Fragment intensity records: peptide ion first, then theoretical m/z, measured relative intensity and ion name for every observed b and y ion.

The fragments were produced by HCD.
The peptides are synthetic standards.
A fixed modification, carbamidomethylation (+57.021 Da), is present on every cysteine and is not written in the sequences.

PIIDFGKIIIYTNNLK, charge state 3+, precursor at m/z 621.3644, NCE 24
147.113	3	y1
211.144	35	b2
260.197	2	y2
324.228	7	b3
376.701	4	y6^2
386.224	4	b7^2
433.243	4	y7^2
439.255	10	b4
442.766	18	b8^2
488.283	5	y4
499.308	24	b9^2
555.850	7	b10^2
586.324	5	b5
589.330	19	y5
637.381	3	b11^2
638.885	3	y11^2
643.345	4	b6
712.419	16	y12^2
752.394	51	y6
769.932	25	y13^2
771.440	15	b7
801.948	4	b14^2
826.475	100	y14^2
865.478	38	y7
883.017	20	y15^2
884.524	16	b8
978.562	18	y8
997.608	8	b9
1091.646	6	y9
1110.692	2	b10

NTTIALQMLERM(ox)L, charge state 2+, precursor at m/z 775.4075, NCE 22
216.098	43	b2
279.137	43	y2
317.146	17	b3
430.230	29	b4
435.238	56	y3
501.267	39	b5
560.796	2	y9^2
564.281	64	y4
614.351	23	b6
617.338	5	y10^2
636.342	82	b11^2
667.862	16	y11^2
677.365	41	y5
709.860	81	b12^2
718.386	5	y12^2
742.409	19	b7
808.406	55	y6
873.450	20	b8
936.464	76	y7
986.534	22	b9
1049.548	58	y8
1115.577	15	b10
1120.585	100	y9
1233.669	27	y10
1271.678	35	b11
1334.717	20	y11

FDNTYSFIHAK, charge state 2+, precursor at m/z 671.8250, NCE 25
147.113	11	y1
218.150	27	y2
263.103	47	b2
355.209	48	y3
377.146	26	b3
433.232	2	y7^2
468.293	20	y4
478.193	29	b4
483.756	4	y8^2
540.777	49	y9^2
563.254	1	b9^2
598.291	25	y10^2
615.361	26	y5
641.257	8	b5
702.393	100	y6
728.289	2	b6
865.457	89	y7
875.357	2	b7
966.504	34	y8
988.441	1	b8
1080.547	31	y9
1125.500	9	b9
1195.574	12	y10